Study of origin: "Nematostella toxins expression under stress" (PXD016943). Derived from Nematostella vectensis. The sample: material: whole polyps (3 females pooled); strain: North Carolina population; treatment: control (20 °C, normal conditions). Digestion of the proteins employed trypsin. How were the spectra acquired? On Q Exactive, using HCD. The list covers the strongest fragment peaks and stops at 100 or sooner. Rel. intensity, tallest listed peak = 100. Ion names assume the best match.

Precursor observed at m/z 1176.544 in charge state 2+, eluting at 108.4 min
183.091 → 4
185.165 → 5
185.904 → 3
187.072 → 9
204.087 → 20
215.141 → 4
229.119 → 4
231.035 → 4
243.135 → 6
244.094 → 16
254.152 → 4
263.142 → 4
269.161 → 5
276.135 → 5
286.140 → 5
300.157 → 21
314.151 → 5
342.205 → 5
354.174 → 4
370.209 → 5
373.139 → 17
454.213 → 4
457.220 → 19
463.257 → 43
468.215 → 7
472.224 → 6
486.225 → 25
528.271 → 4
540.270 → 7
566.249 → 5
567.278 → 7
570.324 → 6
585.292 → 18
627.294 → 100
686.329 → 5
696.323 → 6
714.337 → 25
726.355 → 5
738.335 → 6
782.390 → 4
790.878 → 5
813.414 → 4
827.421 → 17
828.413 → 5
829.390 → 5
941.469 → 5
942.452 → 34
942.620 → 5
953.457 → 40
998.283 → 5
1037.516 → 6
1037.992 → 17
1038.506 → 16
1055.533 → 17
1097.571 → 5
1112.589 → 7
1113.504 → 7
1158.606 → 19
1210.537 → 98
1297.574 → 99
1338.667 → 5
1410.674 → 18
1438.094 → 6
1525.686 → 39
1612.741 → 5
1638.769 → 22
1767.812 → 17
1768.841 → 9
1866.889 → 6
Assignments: 269.16 is y2 +LH, 370.21 is y3 +T, 627.29 is y5 +PC[Carbamidomethyl], 953.46 is y8 +PTQ, 1113.50 is y9 +C[Carbamidomethyl], 1210.54 is y10 +P, 1297.57 is y11 +S, 1410.67 is y12 +I, 1525.69 is y13 +D, 1638.77 is y14 +L, 1767.81 is y15 +E, 1866.89 is y16 +V, 187.07 is b2 +GE, 244.09 is b3 +G, 373.14 is b4 +E, 486.23 is b5 +I, 585.29 is b6 +V, 714.34 is b7 +E, 827.42 is b8 +L, 942.45 is b9 +D, 1055.53 is b10 +I, 738.34 is y6-NH3, 468.22 is b5-H2O, 567.28 is b6-H2O, 696.32 is b7-H2O, 1037.52 is b10-H2O, 215.14 is int. TL, 229.12 is int. VE, 243.14 is int. EI, 300.16 is int. GEI, 342.21 is int. EIV, 472.22 is int. PC[Carbamidomethyl]TL
Candidates, best first: {"GEGEIVELDISPC[Carbamidomethyl]PTQPC[Carbamidomethyl]TLH": "fairly confident"}
Elemental formula: C99H158N26O36S2
Monoisotopic mass: 2351.0773 Da
Bond coverage: 15 of 20
Neutral mass: 2351.073 Da